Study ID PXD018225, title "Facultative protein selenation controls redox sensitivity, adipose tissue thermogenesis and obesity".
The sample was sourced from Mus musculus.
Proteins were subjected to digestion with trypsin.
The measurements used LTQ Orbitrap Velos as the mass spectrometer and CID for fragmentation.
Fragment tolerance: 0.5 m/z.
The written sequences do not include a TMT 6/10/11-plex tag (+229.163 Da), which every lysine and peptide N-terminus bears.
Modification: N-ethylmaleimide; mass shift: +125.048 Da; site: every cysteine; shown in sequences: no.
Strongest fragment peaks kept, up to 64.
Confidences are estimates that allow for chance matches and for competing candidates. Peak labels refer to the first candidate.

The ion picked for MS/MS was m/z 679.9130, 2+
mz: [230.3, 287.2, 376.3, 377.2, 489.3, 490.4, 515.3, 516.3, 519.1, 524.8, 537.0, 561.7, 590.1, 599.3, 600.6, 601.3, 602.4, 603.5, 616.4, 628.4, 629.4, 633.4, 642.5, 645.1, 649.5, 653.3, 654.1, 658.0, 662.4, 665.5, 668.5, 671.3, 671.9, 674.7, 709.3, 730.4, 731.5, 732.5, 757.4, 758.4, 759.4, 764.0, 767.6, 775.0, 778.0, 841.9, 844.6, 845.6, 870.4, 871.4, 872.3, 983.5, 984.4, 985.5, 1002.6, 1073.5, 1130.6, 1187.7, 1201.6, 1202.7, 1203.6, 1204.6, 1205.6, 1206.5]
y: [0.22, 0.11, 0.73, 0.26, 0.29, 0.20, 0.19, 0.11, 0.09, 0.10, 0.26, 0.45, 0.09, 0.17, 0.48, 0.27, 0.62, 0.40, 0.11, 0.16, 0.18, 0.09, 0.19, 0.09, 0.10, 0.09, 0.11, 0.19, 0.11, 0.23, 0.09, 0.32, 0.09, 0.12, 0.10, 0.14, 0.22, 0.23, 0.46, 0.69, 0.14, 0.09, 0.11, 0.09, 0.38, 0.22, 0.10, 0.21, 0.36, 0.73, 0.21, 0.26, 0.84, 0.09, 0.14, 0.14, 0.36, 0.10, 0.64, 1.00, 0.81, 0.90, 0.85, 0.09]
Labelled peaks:
y1: 376.3
y2: 489.3
y3: 602.4
y4: 731.5
y5: 844.6
y6²⁺: 537.0
b1: 287.2
b2: 515.3
b3: 628.4
b4: 757.4
b5: 870.4
b6: 983.5
parent-H2O²⁺: 671.3
y1 13C: 377.2
ID: GCLELIK [99%]
Chemical formula: C56[13C]8H109N11[15N]2O16S
Monoisotopic mass: 1357.8045 Da
Share of listed intensity explained: 24%
Cleavages seen: 6 of 6
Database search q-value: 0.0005
Observed mass: 1357.811 Da
Order taken from the database: none